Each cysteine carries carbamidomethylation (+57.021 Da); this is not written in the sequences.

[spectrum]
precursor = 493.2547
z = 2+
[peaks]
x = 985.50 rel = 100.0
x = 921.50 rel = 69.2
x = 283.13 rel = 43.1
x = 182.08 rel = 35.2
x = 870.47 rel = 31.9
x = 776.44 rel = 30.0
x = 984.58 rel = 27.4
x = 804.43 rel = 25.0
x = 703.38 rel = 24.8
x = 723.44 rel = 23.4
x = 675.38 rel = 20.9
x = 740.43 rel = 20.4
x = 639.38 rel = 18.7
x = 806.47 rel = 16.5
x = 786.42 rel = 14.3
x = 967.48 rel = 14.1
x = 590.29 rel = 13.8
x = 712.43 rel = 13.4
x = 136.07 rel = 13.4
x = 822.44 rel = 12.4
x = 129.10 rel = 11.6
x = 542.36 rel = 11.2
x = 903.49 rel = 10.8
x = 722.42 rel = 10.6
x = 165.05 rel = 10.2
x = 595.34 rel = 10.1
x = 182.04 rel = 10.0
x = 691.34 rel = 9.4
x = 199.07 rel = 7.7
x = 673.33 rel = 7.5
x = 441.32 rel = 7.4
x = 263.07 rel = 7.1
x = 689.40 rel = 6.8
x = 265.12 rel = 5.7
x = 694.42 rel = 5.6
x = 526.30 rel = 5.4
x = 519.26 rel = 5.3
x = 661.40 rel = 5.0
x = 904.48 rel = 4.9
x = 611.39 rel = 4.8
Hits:
#1 DM[Oxidation]KKAITY (almost certain, 99%)
Monoisotopic mass: 984.4950 Da | Precursor error: -0.2 ppm | Backbone bonds with an ion: 7 of 7 | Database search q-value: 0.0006 | Protein match: Geranylgeranyl transferase type-1 subunit beta (PGGT1B, P53609) | Stretches of unproven order: none
Annotation: 182.08 -> y1; 283.13 -> y2; 595.34 -> y5; 723.44 -> y6; 870.47 -> y7; 263.07 -> b2; 519.26 -> b4; 590.29 -> b5; 703.38 -> b6; 804.43 -> b7; 265.12 -> y2-H2O; 806.47 -> y7-CH4SO; 199.07 -> b2-CH4SO; 526.30 -> b5-CH4SO; 639.38 -> b6-CH4SO; 740.43 -> b7-CH4SO; 786.42 -> b7-H2O; 675.38 -> a6; 776.44 -> a7; 985.50 -> precursor; 441.32 -> int. KKAI; 136.07 -> immonium Y

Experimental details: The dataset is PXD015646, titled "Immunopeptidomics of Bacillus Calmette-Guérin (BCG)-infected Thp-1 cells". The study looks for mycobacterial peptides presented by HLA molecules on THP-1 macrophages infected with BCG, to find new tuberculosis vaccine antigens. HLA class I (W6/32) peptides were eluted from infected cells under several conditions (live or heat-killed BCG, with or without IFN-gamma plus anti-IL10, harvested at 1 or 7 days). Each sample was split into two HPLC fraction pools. Sample conditions: organism: Homo sapiens infected with Mycobacterium bovis BCG; strain: THP-1; material: macrophage-like cells (PMA-differentiated); treatment: infection with BCG-GFP; extract: HLA class I-bound peptides (W6/32 immunoprecipitation); fraction: pooled odd HPLC fractions. Proteolytic digestion was not part of the sample preparation. Acquired on Orbitrap Fusion Lumos.